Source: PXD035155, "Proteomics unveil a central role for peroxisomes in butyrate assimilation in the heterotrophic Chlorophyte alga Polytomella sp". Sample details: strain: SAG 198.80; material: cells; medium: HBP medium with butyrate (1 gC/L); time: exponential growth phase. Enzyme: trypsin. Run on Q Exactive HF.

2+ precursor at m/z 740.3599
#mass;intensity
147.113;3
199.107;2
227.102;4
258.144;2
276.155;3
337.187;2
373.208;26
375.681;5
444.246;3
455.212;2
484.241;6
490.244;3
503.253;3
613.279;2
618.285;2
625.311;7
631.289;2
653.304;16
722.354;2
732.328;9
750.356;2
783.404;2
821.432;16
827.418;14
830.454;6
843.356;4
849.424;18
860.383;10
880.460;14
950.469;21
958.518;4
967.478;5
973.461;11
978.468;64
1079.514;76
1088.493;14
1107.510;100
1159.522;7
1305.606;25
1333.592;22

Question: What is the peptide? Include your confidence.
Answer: GREFYPVEEPEK
Reliability: high, 99%

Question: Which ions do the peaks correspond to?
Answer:
mz,ion
1107.510,b9+
1079.514,a9+
978.468,b8+
373.208,y3+
950.469,a8+
849.424,b7+
653.304,b5+
821.432,a7+
827.418,y7+
625.311,a5+
484.241,y4-H2O+
375.681,b6++
227.102,int EP
490.244,b4+
276.155,y2+
147.113,y1+
199.107,int EP-CO
258.144,y2-H2O+
455.212,int PVEE
750.356,b6+
613.279,y5-H2O+
631.289,y5+

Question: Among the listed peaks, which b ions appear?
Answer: b4, b5, b6, b7, b8 and b9.

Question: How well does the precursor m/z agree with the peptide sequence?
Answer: The computed m/z is 740.3594; the error is therefore +0.7 ppm.

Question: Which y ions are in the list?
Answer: y1, y2, y3, y5 and y7.

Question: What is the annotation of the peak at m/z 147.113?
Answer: It is y1+ at m/z 147.113: the last residue (K), charge 1+.